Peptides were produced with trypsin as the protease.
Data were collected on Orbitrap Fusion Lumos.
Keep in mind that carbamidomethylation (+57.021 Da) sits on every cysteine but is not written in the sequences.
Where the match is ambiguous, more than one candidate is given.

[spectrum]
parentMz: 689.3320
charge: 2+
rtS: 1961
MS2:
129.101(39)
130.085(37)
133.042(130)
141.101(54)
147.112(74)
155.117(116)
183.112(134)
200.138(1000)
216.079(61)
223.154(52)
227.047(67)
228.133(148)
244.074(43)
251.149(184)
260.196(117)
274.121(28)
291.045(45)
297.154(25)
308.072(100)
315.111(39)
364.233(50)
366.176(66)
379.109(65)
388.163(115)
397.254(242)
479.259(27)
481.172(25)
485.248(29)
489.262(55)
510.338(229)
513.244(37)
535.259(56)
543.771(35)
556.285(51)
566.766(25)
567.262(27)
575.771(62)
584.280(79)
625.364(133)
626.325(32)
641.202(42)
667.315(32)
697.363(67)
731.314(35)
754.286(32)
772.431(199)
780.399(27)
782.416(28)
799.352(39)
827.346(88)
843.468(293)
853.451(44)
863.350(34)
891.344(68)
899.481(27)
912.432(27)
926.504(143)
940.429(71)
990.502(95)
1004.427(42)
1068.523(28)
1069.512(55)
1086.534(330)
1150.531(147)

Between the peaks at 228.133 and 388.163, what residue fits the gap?
Taking the difference yields 160.030, in agreement with cysteine (C) with carbamidomethylation, residue mass 160.031.

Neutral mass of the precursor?
Neutral mass: 1376.649 Da; formula: (m/z − 1.00728) × 2.

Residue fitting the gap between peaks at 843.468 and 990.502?
The difference is 147.034, which corresponds to methionine (M) with oxidation, residue mass 147.035.

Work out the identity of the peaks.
{"y1": 147.112, "y2": 260.196, "y3": 397.254, "y4": 510.338, "y5": 625.364, "y6": 772.431, "y7": 843.468, "y8": 990.502, "y9": 1150.531, "y9++": 575.771, "b2": 228.133, "b3": 388.163, "y1-H2O": 129.101, "y1-NH3": 130.085, "y8-CH4SO": 926.504, "y9-CH4SO": 1086.534, "y9-CH4SO++": 543.771, "y9-H2O++": 566.766, "y9-NH3++": 567.262, "a2": 200.138, "int LH-CO": 223.154, "int LH": 251.149, "int IC": 274.121, "int CM(ox)": 308.072, "int LHL": 364.233, "int DLH": 366.176, "int CM(ox)A": 379.109, "int DLHL": 479.259, "int M(ox)AFD": 481.172, "int FDLH": 513.244, "imm(C(cam))": 133.042}

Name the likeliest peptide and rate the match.
NICM(ox)AFDLHLK (99%)

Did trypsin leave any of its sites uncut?
It has none.